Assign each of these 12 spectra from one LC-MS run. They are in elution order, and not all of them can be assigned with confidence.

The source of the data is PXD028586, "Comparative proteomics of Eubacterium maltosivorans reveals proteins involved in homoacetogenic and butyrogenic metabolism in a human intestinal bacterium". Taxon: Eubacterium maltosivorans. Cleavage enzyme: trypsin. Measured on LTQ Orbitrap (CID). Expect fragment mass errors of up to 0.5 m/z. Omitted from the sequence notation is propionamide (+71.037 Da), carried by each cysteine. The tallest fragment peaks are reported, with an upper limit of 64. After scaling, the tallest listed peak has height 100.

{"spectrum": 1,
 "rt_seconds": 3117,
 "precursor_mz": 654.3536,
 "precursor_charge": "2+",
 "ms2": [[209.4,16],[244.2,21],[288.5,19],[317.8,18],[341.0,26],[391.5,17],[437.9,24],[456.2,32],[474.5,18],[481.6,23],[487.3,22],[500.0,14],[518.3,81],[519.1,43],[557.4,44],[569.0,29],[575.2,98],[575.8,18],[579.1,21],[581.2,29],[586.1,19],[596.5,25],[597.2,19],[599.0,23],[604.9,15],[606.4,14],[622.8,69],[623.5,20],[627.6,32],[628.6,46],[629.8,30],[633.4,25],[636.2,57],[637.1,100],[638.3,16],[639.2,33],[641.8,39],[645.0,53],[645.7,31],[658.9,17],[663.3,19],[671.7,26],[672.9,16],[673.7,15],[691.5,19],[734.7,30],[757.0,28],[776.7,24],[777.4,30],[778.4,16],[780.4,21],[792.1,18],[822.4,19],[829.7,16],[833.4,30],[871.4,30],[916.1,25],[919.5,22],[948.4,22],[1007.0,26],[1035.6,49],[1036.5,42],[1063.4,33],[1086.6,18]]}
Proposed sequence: SAISDYIANKPK selected as M+1 (prob. 0.99)
PTMs: none
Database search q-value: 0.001
From protein: F420-0--gamma-glutamyl ligase (CPZ25_014075, A0A4P9CC25)
Residues the ladder does not order: S1-A2, A8-K10, P11-K12
Interpreted peaks: y5 = 557.4, y7 = 833.4, y8 = 948.4, y9 = 1035.6, y9(2+) = 518.3, y10(2+) = 575.2, b6 = 637.1, b10 = 1063.4, b4-18 = 341.0, b5-18 = 456.2, y2 or a3 = 244.2, parent-18(2+) = 645.0, b6 13C = 638.3

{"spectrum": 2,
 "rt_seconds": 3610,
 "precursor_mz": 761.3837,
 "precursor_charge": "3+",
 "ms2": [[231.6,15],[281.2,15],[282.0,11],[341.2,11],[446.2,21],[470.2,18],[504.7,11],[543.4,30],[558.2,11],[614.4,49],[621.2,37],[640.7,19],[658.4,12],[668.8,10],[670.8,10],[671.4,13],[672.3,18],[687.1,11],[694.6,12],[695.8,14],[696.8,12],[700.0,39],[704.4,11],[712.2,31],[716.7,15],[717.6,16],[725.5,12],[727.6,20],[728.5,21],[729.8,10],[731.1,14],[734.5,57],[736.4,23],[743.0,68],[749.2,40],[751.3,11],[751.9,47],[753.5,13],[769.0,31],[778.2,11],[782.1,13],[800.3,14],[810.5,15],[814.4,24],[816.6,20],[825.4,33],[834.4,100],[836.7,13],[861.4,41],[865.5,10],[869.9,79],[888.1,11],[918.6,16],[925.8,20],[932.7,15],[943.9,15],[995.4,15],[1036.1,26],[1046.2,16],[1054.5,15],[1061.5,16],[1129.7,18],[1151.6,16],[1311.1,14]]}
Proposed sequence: TDATGDKEYTGTVQSIAPTAVR selected as M+1 (prob. 0.90)
PTMs: none
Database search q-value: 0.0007
From protein: YknX-like beta-barrel domain-containing protein (CPZ25_001390, A0A4V1GLJ6)
Residues the ladder does not order: T1-T12, V13-Q14, P18-R22
Interpreted peaks: y5 = 543.4, y6 = 614.4, y7 = 727.6, y8 = 814.4, b12(2+) = 621.2, b14(2+) = 734.5, b15(2+) = 778.2, b16(2+) = 834.4, b17(2+) = 869.9, b7-18 = 671.4, b7-17 = 672.3, b8-18 = 800.3, b14-18(2+) = 725.5, b15-18(2+) = 769.0, b16-18(2+) = 825.4, y4 or b5 = 446.2, b18(2+) or y17(2+) = 918.6, b21(2+) or a10 = 1054.5

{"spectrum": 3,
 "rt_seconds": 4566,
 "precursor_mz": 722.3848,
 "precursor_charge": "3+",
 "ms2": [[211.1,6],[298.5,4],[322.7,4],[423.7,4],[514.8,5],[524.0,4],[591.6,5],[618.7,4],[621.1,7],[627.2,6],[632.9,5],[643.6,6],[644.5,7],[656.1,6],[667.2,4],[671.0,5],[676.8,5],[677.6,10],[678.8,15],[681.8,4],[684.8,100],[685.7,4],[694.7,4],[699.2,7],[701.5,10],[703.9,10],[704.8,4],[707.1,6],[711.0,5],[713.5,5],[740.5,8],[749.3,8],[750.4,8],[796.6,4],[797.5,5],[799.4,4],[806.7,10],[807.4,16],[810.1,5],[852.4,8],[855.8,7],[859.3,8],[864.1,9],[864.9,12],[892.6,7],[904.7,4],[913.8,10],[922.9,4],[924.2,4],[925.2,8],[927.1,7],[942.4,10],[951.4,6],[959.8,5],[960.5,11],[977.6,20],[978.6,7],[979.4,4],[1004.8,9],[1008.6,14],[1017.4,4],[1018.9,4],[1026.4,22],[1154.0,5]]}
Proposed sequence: IPAGVDN(deam)GSILPLRGEGNTGAR (prob. 0.55); IPAGVDNGSILPLRGEGNTGAR selected as M+1 (prob. 0.35); another sequence or form (prob. 0.10)
Either deamidation, or the instrument picked a heavier isotope.
From protein: Chaperone protein DnaJ (dnaJ, A0A4P9CCK5)
Interpreted peaks, assuming the first: y12(2+) = 621.1, y13(2+) = 677.6, y15(2+) = 749.3, y16(2+) = 807.4, y18(2+) = 913.8, y19(2+) = 942.4, y21(2+) = 1026.4, y21(3+) = 684.8, b2 = 211.1, b20(2+) = 960.5

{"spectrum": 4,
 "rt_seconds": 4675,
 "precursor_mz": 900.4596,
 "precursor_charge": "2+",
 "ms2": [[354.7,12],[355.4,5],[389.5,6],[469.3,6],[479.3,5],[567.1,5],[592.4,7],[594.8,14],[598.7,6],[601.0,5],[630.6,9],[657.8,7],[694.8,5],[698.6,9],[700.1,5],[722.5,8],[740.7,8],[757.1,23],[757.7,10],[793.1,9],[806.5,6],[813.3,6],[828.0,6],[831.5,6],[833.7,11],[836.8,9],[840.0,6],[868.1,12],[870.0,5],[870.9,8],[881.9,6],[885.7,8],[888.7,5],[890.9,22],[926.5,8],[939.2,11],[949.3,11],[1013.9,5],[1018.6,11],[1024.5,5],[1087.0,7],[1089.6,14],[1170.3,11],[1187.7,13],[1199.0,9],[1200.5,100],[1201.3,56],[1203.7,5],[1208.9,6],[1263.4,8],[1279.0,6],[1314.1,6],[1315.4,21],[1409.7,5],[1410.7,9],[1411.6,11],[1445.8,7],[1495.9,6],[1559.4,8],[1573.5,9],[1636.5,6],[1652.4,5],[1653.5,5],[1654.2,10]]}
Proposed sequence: LIEENPGDDSVQILEK selected as M+1 (prob. 0.55); another sequence or form (prob. 0.45)
Interpreted peaks: y5 = 630.6, y11 = 1200.5, y11(2+) = 601.0, y12(2+) = 657.8, y13(2+) = 722.5, b13 = 1410.7, parent-18(2+) = 890.9

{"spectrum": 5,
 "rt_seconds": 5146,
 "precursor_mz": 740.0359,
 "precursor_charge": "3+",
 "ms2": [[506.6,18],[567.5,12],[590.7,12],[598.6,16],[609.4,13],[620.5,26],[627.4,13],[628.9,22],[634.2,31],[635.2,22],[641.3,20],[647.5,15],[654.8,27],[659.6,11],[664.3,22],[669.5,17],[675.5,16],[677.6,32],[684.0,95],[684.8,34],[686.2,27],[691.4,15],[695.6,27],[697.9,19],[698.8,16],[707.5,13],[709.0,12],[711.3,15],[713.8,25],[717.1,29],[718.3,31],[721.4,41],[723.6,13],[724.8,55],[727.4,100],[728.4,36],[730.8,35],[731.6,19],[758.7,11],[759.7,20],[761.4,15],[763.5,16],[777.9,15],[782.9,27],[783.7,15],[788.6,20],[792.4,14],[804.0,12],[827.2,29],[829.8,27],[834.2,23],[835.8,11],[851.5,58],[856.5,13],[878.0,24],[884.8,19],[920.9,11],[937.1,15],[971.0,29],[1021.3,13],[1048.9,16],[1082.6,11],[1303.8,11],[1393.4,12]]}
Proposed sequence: GEILTGRENILAVSEEEDSR selected as M+1 (prob. 0.45); another sequence or form (prob. 0.55)
Interpreted peaks: y7 = 851.5, y9 = 1021.3, y18(3+) = 677.6, b12(2+) = 634.2, b13(2+) = 684.0, b15(2+) = 792.4, b17(2+) = 920.9, y7-17 = 834.2, b14-18(2+) = 718.3, b7 or b14(2+) = 727.4, b8 or b16(2+) = 856.5

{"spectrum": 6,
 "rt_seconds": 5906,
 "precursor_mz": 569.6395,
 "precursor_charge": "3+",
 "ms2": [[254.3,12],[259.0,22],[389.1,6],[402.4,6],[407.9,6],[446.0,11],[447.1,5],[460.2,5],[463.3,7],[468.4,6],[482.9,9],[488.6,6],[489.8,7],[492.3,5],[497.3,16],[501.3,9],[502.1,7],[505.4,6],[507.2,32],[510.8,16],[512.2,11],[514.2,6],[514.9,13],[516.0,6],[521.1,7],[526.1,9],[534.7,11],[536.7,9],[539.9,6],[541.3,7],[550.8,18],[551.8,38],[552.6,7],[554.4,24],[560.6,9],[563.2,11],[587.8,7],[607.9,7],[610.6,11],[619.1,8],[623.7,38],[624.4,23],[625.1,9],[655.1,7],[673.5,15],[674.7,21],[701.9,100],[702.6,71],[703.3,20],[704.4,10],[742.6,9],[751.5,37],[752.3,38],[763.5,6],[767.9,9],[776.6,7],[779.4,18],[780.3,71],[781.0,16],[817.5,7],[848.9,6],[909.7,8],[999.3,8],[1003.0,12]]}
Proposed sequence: FGVGVNLEPMKVPYR selected as M+1 (prob. 0.90); FGVGVN(deam)LEPMKVPYR (prob. 0.05)
Either deamidation, or the instrument picked a heavier isotope.
PTMs: none
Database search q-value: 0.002
From protein: Elongation factor G (fusA, A0A4P9CBN8)
Residues the ladder does not order: N6-E8, P9-R15
Interpreted peaks, assuming the first: y7(2+) = 446.0, y10(2+) = 623.7, y11(2+) = 673.5, y12(2+) = 701.9, y13(2+) = 751.5, y14(2+) = 780.3, b5 = 460.2, y13-18(2+) = 742.6, y8-18(2+) or y13(3+) = 501.3

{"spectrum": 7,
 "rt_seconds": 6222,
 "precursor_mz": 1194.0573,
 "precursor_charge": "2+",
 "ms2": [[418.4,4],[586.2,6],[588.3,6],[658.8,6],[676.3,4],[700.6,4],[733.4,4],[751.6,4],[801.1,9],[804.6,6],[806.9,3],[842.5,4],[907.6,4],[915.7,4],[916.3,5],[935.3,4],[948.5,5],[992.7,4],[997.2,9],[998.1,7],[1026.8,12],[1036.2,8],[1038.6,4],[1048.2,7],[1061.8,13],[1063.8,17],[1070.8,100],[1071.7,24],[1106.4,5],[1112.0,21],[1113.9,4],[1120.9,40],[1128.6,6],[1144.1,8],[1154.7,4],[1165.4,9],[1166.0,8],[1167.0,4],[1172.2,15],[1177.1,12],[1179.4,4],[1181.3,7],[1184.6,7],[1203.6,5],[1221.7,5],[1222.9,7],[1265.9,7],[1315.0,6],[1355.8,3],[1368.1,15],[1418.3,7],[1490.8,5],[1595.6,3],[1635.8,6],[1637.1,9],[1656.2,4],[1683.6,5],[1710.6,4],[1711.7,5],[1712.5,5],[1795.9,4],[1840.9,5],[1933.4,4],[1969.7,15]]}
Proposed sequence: MDFYGHEELVFARDEETGLK selected as M+1 (prob. 0.99)
PTMs: none
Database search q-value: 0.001
From protein: Glu/Leu/Phe/Val dehydrogenase (CPZ25_019405, A0A4P9CF56)
Residues the ladder does not order: M1-D2, Y4-H6, E7-V10, F11-R13, E15-G18
Interpreted peaks: y6 = 676.3, y10 = 1165.4, y14 = 1635.8, y17(2+) = 997.2, y18(2+) = 1070.8, b13 = 1595.6, b14 = 1710.6, b18(2+) = 1063.8, b19(2+) = 1120.9, a5 = 586.2, b17-17(2+) or b17-18(2+) = 1026.8, y18-18(2+) or y18-17(2+) = 1061.8

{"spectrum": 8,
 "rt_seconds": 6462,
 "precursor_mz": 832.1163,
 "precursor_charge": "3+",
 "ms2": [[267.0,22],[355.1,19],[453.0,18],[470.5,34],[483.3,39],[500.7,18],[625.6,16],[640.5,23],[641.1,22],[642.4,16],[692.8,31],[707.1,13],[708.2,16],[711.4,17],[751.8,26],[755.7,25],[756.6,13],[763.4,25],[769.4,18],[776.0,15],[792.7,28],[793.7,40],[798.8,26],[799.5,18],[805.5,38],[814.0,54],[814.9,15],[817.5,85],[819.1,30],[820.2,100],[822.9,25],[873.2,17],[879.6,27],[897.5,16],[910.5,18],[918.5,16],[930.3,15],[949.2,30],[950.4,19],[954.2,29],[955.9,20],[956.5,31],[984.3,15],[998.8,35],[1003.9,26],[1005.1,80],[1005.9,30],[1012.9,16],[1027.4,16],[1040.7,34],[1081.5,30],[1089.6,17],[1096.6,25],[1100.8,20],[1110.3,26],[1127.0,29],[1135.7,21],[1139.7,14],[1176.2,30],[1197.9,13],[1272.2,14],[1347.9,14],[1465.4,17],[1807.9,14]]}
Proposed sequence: LKNLEDELEKEALAGTVGIGHTR selected as M+1 (prob. 0.45); LKN(deam)LEDELEKEALAGTVGIGHTR (prob. 0.05); another sequence or form (prob. 0.50)
Either deamidation, or the instrument picked a heavier isotope.
Interpreted peaks, assuming the first: y4 = 470.5, y6 = 640.5, y9 = 897.5, y11 = 1081.5, y21(2+) = 1127.0, b12(2+) = 707.1, b13(2+) = 763.4, b14(2+) = 798.8, b18(2+) = 955.9, b20(2+) = 1040.7, y16-18(2+) = 817.5, b17-18(2+) = 918.5, b21-18(2+) = 1100.8, b19(2+) or y19(2+) = 1012.9

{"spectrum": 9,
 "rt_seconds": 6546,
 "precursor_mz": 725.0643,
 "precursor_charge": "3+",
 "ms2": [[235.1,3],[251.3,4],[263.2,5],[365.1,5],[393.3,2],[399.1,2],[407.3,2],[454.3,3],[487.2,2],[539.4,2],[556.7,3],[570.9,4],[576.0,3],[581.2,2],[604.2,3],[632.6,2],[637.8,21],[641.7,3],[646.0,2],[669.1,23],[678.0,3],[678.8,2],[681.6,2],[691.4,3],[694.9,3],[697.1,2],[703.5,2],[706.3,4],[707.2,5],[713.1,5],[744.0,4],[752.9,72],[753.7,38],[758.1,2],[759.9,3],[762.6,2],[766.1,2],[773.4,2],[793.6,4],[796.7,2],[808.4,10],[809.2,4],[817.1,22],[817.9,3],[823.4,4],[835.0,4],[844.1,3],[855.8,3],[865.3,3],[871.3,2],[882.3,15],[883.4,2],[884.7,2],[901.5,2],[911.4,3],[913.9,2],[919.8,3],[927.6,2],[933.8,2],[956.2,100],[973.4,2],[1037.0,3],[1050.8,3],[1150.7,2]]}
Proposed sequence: YVFMQPN(deam)GVLVQPLVPSKR (prob. 0.85); another sequence or form (prob. 0.15)
PTMs: deamidation on N7
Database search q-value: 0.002
From protein: XRE family transcriptional regulator (CPZ25_005370, A0A4P9C5X8)
Residues the ladder does not order: Y1-V2, N7-V15, P16-R19
Interpreted peaks: y4 = 487.2, y14(2+) = 752.9, y15(2+) = 817.1, y16(2+) = 882.3, y17(2+) = 956.2, b2 = 263.2, b5 = 669.1, b6 = 766.1, y17(3+) or y12-18(2+) = 637.8, y15-17(2+) or y15-18(2+) = 808.4

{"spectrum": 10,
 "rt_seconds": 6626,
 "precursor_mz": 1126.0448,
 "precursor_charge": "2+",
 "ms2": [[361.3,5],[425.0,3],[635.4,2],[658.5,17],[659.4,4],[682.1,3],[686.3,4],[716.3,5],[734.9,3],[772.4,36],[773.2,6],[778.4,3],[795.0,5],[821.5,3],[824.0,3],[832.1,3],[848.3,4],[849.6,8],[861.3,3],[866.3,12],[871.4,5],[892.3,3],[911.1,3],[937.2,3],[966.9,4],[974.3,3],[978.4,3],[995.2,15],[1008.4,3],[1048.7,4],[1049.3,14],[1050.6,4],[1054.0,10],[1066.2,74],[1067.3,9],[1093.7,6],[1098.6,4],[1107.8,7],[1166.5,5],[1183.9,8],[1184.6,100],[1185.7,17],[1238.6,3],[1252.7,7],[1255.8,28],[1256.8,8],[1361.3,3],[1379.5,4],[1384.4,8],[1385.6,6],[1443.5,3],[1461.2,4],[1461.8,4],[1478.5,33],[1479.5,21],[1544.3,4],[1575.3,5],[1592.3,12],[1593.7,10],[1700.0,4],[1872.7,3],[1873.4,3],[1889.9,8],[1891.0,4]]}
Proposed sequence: AYAFVENAEAPDTVNPSLWR selected as M+1 (prob. 0.99)
PTMs: none
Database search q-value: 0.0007
From protein: Linear primary-alkylsulfatase (CPZ25_003235, A0A4P9C6Q5)
Residues the ladder does not order: A1-Y2, A3-N7, P11-T13, P16-L18, W19-R20
Interpreted peaks: y2 = 361.3, y5 = 658.5, y6 = 772.4, y7 = 871.4, y10 = 1184.6, y11 = 1255.8, y12 = 1384.4, y18(2+) = 1008.4, b7 = 795.0, b8 = 866.3, b9 = 995.2, b10 = 1066.2, b13 = 1379.5, b14 = 1478.5, b15 = 1592.3, b18 = 1889.9, y10-18 = 1166.5, y11-17 = 1238.6, b7-17 = 778.4, b8-18 = 848.3, b9-17 = 978.4, b10-17 = 1049.3, b18-17 = 1872.7, a4 = 425.0, y15(2+) or b8-17 = 849.6, y5 13C = 659.4, b10 13C = 1067.3, y10 13C = 1185.7, y11 13C = 1256.8, b14 13C = 1479.5, b18 13C = 1891.0

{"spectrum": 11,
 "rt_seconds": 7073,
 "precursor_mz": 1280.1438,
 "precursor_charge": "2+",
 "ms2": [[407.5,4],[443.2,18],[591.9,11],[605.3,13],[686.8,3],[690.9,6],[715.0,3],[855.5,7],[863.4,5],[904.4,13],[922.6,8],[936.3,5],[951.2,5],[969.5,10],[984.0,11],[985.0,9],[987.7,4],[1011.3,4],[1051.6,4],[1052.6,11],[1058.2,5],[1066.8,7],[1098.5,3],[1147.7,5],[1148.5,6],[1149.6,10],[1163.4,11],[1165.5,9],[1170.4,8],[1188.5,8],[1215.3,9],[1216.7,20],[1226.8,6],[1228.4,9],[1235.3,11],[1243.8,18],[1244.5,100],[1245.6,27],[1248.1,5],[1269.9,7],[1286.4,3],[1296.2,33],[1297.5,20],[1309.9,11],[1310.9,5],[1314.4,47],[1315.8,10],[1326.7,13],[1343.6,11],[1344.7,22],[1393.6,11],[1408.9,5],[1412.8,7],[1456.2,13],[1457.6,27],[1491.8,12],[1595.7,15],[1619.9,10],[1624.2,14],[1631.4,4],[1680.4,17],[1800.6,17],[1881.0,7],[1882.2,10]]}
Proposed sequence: YVTEGQFNYIVPYEIANIPEAK selected as M+1 (prob. 0.90)
PTMs: none
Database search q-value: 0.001
From protein: Flavin-dependent thymidylate synthase (thyX, A0A4P9C6U2)
Residues the ladder does not order: Y1-V2, T3-Q6, F7-N8, Y9-I10, Y13-E14, I15-K22
Interpreted peaks: y8 = 855.5, y10 = 1147.7, y11 = 1244.5, y12 = 1343.6, y14 = 1619.9, y16 = 1881.0, y20(2+) = 1148.5, b11 = 1314.4, y11-18 = 1226.8, y12-17 = 1326.7, b8-17 = 922.6, b11-17 = 1297.5, b12-18 = 1393.6, y11 13C = 1245.6

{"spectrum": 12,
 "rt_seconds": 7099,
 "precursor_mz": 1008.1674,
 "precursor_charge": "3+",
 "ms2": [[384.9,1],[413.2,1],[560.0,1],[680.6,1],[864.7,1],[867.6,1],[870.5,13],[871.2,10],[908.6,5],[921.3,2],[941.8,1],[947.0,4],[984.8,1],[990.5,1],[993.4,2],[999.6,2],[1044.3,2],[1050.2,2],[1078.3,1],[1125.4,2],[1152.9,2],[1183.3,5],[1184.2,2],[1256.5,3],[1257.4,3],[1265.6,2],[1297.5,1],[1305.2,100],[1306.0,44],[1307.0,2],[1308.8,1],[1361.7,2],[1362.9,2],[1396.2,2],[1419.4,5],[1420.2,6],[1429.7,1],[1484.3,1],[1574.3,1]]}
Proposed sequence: ALDIPFYDQELIDEGAKESGINPEMVK selected as M+1 (prob. 0.90)
PTMs: none
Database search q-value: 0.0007
From protein: Cytidylate kinase-like family protein (CPZ25_005995, A0A2A5T8T4)
Residues the ladder does not order: A1-L2, D3-I4, Y7-K27
Interpreted peaks: y21(2+) = 1183.3, y22(2+) = 1256.5, y23(2+) = 1305.2, y25(2+) = 1419.4, y8-17 or y23(3+) = 870.5